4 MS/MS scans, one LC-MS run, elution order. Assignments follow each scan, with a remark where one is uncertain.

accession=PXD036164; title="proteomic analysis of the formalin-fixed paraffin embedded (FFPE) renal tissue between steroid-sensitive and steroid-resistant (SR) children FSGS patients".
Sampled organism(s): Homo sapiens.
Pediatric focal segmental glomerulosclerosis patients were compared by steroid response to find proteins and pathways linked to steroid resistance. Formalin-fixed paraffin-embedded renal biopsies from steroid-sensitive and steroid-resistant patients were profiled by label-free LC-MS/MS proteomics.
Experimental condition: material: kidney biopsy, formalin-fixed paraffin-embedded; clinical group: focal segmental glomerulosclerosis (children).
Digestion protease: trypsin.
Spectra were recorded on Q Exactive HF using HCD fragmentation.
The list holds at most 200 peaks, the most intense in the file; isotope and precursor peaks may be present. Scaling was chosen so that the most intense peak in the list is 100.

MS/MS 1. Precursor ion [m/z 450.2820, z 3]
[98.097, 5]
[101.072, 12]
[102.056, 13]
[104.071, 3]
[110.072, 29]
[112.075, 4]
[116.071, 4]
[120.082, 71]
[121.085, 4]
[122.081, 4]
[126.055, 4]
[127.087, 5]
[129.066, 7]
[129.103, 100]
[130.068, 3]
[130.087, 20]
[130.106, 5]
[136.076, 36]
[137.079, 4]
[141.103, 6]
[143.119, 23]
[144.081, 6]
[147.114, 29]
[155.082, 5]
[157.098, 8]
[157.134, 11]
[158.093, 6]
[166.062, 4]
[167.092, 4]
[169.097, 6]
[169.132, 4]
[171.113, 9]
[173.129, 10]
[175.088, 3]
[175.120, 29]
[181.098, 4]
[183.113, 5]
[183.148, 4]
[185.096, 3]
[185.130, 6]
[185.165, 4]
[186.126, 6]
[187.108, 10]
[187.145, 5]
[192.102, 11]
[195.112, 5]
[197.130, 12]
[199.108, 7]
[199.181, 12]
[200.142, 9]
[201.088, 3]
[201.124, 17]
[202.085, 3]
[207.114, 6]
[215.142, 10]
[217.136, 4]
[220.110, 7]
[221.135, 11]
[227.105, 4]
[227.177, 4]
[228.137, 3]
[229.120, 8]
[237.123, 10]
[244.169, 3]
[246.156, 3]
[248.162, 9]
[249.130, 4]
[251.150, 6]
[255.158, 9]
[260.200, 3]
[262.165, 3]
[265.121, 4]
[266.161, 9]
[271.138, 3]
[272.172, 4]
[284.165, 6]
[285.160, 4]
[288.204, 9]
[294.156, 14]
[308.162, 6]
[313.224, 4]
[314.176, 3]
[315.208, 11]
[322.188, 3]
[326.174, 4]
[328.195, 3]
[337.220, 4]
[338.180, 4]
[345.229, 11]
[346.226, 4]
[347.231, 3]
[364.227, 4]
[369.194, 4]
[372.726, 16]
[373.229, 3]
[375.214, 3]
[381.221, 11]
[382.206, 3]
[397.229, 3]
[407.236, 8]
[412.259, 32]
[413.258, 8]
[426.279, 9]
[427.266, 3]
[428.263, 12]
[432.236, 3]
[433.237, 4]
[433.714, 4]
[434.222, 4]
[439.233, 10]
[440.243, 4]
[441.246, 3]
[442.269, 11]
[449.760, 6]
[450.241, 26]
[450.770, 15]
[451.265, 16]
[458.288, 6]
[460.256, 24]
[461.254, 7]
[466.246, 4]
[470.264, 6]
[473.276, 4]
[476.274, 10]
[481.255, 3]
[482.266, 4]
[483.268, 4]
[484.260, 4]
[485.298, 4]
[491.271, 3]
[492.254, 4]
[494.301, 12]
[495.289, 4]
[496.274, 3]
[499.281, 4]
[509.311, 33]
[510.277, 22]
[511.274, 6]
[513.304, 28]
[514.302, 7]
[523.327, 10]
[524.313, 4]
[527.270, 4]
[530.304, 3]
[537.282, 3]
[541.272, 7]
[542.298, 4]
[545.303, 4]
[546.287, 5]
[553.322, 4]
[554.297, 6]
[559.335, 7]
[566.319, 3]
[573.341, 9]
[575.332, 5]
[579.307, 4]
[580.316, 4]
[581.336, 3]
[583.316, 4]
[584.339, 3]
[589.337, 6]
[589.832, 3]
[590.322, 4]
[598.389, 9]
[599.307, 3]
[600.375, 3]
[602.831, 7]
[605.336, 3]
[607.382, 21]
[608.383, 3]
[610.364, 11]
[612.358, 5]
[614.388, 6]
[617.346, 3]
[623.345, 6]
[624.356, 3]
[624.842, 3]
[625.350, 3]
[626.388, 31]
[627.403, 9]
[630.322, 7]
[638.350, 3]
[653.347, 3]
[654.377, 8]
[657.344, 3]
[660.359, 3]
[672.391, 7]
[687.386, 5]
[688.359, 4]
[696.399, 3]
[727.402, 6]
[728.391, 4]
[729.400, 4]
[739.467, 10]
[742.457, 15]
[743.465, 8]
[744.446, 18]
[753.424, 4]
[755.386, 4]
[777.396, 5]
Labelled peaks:
y1 +K: 147.114
y3 +PA: 315.208
y4 +P: 412.259
y5 +P: 509.311
y5++: 255.158
y6 +T: 610.364
b2 +GK[Methyl]: 200.142
b3 +L: 313.224
b4 +E: 442.269
b5 +A: 513.304
b6 +I: 626.388
b7 +I: 739.467
y1-H2O: 129.103
y1-NH3: 130.087
y2-NH3: 201.124
b2-NH3: 183.113
b5-H2O: 495.289
b5-NH3: 496.274
internal-LEA: 314.176
immonium E: 102.056
y1-H2O iso1: 130.106
y4 iso1: 413.258
Candidate: GK[Methyl]LEAIITPPPAK [uncertain, 55%]; or GKLE[Methyl]AIITPPPAK [outside chance, 30%]; or something unlisted [outside chance, 15%]
The doubt is over which residue is modified.
Protein: Core histone macro-H2A.1 (MACROH2A1, O75367)

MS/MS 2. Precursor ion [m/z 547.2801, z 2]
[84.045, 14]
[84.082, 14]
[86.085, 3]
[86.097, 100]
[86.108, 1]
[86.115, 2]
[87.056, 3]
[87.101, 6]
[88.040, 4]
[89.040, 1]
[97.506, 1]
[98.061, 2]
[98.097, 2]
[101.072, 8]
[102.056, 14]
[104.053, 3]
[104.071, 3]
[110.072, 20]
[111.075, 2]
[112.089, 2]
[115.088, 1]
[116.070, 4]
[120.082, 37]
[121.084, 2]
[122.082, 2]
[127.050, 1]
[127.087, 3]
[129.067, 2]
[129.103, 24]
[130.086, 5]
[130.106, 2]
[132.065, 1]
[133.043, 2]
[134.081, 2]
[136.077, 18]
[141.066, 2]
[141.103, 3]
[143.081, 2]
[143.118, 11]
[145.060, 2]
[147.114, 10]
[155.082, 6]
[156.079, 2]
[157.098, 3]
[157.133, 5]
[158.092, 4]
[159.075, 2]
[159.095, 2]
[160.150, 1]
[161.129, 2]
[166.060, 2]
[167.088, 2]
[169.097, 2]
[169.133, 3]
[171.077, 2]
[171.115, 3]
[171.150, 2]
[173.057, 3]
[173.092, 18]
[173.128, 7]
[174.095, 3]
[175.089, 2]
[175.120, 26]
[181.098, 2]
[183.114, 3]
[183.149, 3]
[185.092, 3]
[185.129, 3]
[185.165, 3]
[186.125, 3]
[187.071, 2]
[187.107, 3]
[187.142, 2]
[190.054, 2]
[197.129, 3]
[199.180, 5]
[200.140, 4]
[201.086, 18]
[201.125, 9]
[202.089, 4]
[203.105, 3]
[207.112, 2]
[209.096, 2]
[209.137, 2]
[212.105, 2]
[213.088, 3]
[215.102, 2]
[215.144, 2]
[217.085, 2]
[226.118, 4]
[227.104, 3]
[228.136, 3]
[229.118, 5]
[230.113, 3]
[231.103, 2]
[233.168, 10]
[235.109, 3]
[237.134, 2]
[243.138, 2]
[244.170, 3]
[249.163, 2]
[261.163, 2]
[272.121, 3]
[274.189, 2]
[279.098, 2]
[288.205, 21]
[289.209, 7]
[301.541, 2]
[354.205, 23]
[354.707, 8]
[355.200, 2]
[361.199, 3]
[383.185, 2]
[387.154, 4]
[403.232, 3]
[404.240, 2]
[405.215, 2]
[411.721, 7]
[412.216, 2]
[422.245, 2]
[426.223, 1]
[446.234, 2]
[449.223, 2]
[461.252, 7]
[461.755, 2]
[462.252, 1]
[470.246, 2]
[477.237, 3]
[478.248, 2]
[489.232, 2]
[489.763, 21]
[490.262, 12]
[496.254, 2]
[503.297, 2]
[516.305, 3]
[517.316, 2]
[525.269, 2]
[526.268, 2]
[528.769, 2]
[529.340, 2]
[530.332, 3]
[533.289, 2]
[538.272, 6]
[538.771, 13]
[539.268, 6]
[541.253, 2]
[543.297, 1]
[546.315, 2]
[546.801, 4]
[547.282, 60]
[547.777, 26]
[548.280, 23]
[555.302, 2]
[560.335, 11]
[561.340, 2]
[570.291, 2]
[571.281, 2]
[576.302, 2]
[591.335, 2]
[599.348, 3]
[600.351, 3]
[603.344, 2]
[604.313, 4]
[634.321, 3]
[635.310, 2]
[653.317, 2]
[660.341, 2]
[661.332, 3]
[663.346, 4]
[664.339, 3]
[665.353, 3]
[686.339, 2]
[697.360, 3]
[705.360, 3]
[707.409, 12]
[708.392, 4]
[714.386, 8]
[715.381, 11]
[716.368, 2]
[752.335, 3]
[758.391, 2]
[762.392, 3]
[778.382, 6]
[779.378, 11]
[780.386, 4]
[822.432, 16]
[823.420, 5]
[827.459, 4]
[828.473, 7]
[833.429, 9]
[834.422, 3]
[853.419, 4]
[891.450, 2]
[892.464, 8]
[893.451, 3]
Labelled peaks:
y1 +R: 175.120
y2 +W: 361.199
y4 +GK[Methyl]: 560.335
y5 +F: 707.409
y5++: 354.205
y6 +D: 822.432
y6++: 411.721
y7++ +V: 461.252
y8++ +G: 489.763
b2 +DG: 173.057
b3 +V: 272.121
b4 +D: 387.154
y1-NH3: 158.092
y4-NH3: 543.297
a1: 88.040
a2: 145.060
prec-H2O++: 538.272
prec-NH3++: 538.771
prec++: 547.282
internal-FGK[Methyl]W: 533.289
immonium R-NH3: 112.089
immonium F: 120.082
immonium F iso1: 121.084
y5++ iso1: 354.707
y7++ iso1: 461.755
y7++ iso2: 462.252
y8++ iso1: 490.262
prec-NH3++ iso1: 539.268
y4 iso1: 561.340
Candidate: DGVDFGK[Methyl]WR [probable, 85%]; or something unlisted [outside chance, 15%]
Theoretical neutral mass: 1092.5352 Da
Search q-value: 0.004
Protein: Fructose-bisphosphate aldolase B (ALDOB, P05062)

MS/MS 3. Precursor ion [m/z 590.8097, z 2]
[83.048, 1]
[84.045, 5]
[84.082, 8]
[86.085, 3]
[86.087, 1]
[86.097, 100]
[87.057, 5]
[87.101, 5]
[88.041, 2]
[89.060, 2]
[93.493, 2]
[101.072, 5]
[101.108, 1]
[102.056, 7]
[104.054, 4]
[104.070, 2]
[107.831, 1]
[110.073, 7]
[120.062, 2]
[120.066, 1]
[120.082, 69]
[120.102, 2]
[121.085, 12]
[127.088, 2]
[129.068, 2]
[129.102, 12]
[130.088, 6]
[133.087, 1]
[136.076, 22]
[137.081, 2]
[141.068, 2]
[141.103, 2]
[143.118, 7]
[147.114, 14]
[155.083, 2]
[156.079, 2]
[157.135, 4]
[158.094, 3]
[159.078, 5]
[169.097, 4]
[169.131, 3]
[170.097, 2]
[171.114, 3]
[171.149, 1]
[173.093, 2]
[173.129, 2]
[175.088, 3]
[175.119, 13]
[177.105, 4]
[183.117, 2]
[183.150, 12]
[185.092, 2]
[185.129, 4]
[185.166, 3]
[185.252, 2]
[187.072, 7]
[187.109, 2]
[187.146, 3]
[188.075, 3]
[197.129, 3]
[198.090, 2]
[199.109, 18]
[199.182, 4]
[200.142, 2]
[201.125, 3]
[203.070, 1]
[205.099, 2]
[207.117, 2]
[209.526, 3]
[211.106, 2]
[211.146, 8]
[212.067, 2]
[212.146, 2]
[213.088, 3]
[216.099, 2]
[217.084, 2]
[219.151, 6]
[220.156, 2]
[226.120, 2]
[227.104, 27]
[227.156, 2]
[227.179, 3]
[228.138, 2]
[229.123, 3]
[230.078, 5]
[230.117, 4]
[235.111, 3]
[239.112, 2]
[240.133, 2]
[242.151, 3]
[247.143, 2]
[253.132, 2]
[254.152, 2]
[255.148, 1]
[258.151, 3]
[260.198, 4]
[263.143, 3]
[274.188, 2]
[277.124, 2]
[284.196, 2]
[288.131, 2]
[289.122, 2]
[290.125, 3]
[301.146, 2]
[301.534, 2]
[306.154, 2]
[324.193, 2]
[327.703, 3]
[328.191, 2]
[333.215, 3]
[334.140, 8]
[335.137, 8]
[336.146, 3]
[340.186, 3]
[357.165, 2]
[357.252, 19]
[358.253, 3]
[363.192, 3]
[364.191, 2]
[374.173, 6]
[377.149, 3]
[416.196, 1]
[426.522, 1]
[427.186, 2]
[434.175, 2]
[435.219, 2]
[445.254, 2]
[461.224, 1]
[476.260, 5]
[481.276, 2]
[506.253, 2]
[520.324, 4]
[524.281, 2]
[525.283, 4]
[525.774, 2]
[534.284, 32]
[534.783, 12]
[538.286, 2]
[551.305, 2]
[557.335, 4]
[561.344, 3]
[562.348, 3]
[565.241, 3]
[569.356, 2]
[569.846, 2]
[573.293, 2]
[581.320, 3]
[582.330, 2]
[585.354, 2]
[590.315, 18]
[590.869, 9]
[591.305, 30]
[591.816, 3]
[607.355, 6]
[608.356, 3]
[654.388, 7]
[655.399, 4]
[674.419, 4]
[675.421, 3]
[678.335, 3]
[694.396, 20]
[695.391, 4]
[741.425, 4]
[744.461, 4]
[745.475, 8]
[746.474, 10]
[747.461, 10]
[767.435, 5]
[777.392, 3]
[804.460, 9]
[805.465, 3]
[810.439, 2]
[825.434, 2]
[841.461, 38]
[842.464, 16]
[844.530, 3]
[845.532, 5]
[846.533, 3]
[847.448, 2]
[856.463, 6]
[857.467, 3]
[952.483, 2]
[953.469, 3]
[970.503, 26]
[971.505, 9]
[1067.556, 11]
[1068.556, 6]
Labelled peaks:
y1 +K: 147.114
y2 +L: 260.198
y3 +P: 357.252
y7: 804.460
y8++ +F: 476.260
b2 +[Formyl]-SN: 230.078
b3 +F: 377.149
b4 +G: 434.175
y1-H2O: 129.102
y1-NH3: 130.088
b2-H2O: 212.067
a1: 88.041
internal-GYN: 335.137
immonium K-NH3: 84.082
immonium L/I: 86.097
immonium N: 87.057
immonium K: 101.108
immonium F: 120.082
immonium Y: 136.076
immonium L/I iso1: 87.101
immonium F iso1: 121.085
immonium Y iso1: 137.081
y3 iso1: 358.253
y7 iso1: 805.465
Candidate: [Formyl]-SNFGYNIPLK [outside chance, 25%]; or something unlisted [favoured, 75%]

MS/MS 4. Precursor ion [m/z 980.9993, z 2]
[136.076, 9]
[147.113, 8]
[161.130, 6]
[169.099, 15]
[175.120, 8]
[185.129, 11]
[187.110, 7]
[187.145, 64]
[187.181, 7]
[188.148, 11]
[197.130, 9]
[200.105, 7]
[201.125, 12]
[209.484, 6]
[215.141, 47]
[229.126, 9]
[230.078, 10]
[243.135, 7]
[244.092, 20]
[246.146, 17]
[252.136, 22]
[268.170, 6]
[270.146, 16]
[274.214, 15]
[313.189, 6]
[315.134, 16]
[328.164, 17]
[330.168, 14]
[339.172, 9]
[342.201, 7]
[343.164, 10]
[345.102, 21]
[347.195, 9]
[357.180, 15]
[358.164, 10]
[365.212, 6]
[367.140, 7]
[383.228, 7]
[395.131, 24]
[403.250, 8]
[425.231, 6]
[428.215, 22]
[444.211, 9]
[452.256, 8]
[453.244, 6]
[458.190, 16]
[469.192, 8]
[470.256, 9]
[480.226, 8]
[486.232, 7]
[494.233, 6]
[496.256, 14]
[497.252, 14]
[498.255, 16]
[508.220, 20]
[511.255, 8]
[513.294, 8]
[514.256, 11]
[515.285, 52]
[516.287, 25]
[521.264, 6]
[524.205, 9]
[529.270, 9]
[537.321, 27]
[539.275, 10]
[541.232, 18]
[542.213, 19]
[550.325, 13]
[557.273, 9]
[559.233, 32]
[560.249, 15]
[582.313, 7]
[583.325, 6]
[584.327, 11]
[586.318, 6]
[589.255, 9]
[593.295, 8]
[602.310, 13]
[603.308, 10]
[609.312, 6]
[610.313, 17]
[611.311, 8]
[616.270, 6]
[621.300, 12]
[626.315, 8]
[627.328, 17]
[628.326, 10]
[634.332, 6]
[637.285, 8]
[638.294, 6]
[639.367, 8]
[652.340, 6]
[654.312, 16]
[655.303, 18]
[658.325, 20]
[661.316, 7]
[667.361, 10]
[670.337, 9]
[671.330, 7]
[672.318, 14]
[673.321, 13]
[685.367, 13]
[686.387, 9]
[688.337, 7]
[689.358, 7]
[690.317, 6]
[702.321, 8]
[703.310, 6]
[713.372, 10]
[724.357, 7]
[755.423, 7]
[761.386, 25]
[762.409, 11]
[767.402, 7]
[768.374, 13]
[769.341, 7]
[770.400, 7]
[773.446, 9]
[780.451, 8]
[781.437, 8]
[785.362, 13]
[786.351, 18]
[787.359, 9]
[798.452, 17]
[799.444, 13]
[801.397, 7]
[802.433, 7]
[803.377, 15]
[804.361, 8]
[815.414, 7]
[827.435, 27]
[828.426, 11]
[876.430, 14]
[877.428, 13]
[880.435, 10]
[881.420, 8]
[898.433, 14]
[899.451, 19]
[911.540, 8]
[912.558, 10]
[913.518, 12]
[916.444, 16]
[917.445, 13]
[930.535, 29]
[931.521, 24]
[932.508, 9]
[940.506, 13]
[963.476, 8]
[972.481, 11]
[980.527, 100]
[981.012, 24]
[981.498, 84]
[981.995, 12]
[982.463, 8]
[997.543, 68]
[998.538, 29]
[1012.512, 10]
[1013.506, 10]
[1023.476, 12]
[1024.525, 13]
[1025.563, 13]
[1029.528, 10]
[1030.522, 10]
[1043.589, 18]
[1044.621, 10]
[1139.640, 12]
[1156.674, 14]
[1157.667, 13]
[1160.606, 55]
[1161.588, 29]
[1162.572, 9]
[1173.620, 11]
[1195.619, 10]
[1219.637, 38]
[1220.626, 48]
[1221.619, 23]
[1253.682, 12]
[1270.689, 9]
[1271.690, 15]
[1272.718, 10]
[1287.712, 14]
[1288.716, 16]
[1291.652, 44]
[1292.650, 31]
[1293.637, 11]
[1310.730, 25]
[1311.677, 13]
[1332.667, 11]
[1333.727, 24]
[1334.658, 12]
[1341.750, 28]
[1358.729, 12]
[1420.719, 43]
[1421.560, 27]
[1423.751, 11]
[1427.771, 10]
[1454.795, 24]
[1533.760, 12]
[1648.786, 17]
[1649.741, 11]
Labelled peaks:
y1 +K[Methyl]: 161.130
y2 +I: 274.214
y3 +E: 403.250
y4 +F: 550.325
y6 +NY: 827.435
y7 +I: 940.506
y8 +G: 997.543
y9 +Y: 1160.606
y10 +M: 1291.652
y12 +LE: 1533.760
y12++: 767.402
y13 +D: 1648.786
b2 +IA: 185.129
b3 +Q: 313.189
b4 +D: 428.215
b6 +LE: 670.337
b7 +M: 801.397
y11-NH3++: 702.321
y14-NH3++: 880.435
b6-H2O: 652.340
prec-NH3++: 972.481
immonium Y: 136.076
y8 iso1: 998.538
y10 iso1: 1292.650
Candidate: IAQDLEMYGINYFEIK[Methyl] [favoured, 70%]; or IAQDLEMYGINYFE[Methyl]IK [outside chance, 10%]; or something unlisted [outside chance, 20%]
The doubt is over which residue is modified.